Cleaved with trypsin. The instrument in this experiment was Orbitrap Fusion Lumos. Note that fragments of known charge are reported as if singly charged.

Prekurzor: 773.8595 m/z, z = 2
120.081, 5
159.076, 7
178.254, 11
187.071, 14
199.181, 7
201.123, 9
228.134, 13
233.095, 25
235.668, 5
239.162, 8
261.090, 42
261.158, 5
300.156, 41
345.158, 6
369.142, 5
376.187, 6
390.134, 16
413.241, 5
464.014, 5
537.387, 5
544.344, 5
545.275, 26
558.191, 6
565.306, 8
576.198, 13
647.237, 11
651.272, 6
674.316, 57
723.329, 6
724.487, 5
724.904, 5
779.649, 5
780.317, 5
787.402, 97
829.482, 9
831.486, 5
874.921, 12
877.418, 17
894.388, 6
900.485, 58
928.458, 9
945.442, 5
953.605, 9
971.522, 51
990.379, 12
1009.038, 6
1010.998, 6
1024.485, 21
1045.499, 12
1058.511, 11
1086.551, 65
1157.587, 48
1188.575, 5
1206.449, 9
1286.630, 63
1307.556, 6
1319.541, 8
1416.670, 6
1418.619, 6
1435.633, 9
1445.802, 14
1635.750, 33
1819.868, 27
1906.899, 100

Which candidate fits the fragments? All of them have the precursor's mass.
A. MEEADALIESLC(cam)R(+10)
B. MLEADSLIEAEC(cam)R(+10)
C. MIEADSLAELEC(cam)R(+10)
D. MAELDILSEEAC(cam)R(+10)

The answer is MEEADALIESLC(cam)R(+10), option A. For the b and y ions, the match counts are 13 for A, 1 for B, 1 for C and 1 for D.

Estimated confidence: very high, 99%
Peak annotations: y2 (345.158); y4 (545.275); y5 (674.316); y6 (787.402); y7 (900.485); y8 (971.522); y9 (1086.551); y10 (1157.587); y11 (1286.630); b2 (261.090); b3 (390.134); b5 (576.198); b6 (647.237); b5-H2O (558.191); a2 (233.095); AD-CO internal (159.076); AD internal (187.071); SL internal (201.123); DAL internal (300.156); DALI internal (413.241)